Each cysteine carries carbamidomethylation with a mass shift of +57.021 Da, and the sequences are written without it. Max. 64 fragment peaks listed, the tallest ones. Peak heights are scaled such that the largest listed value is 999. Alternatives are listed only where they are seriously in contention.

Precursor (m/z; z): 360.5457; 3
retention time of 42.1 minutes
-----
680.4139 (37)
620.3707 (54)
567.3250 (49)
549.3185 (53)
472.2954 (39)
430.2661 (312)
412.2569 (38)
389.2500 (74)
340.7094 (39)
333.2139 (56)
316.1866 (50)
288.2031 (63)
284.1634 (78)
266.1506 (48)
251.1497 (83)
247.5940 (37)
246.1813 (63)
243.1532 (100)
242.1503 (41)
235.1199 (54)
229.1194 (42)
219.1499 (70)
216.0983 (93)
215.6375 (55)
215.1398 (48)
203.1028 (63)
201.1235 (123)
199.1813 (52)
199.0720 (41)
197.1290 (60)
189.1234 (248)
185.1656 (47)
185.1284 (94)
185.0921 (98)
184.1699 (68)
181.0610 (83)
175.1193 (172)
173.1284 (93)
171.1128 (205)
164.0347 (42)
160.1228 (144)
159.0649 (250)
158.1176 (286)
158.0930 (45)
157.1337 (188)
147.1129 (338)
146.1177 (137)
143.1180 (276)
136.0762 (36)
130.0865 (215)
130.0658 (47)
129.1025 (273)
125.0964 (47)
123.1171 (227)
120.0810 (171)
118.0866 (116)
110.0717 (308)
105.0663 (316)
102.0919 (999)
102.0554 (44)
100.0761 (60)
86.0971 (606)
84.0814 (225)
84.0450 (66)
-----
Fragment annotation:
mz,ion
147.1129,y1+ +K
246.1813,y2+ +V
333.2139,y3+ +S
430.2661,y4+ +P
215.6375,y4++
567.3250,y5+ +H
284.1634,y5++
680.4139,y6+ +L
340.7094,y6++
216.0983,b2+ +SQ
129.1025,y1-H2O+
130.0865,y1-NH3+
316.1866,y3-NH3+
412.2569,y4-H2O+
549.3185,y5-H2O+
199.0720,b2-NH3+
84.0450,immonium Q-NH3
84.0814,immonium K-NH3
86.0971,immonium L/I
110.0717,immonium H
Shortlist:
* SQALLHPSVK [99%]
Modified residues: none | Precursor error: +1.6 ppm | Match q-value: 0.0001 | Species: Caenorhabditis elegans

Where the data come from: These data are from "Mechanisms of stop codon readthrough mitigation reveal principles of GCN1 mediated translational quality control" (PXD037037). The study's record names Caenorhabditis elegans and Homo sapiens. Digestion protease: trypsin. The spectra come from Q Exactive HF, and fragmentation was by HCD.